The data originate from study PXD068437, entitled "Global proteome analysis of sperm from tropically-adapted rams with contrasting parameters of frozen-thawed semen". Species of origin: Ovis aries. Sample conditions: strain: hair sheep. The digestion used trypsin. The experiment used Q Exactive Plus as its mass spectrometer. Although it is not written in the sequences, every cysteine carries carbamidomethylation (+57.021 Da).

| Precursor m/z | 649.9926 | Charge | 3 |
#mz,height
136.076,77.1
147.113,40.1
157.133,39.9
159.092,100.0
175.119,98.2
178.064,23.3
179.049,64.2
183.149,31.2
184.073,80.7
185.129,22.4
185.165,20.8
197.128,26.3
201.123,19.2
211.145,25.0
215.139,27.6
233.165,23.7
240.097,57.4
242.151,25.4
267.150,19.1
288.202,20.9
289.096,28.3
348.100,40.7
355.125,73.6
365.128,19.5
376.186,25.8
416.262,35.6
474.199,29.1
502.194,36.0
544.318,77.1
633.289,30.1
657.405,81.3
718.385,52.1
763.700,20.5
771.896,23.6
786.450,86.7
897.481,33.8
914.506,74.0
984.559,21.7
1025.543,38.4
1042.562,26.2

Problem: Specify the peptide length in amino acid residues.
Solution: 15 residues.

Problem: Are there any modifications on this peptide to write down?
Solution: No modifications to list.

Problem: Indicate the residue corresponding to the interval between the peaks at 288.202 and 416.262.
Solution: Peak-to-peak difference 128.060; matches glutamine (Q), residue mass 128.059.

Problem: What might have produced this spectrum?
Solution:
  EQDFLLCQQELQQLR: 0.99

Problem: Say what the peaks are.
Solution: y1+ (175.119); y2+ (288.202); y3+ (416.262); y4+ (544.318); y5+ (657.405); y6+ (786.450); y7+ (914.506); y8+ (1042.562); b5+ (633.289); y7-NH3+ (897.481); y8-NH3+ (1025.543); b2-H2O+ (240.097); b3-H2O+ (355.125); b4-H2O+ (502.194); int(LQ) (242.151); int(CQ) (289.096); int(DFL) (376.186)

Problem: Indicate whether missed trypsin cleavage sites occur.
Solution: The peptide contains none.

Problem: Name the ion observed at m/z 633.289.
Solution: m/z 633.289 = b5+; the first 5 residues (EQDFL), charge 1+.

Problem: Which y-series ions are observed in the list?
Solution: y1, y2, y3, y4, y5, y6, y7 and y8.

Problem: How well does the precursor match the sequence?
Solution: The mass error is +2.0 ppm, as the calculated m/z is 649.9913.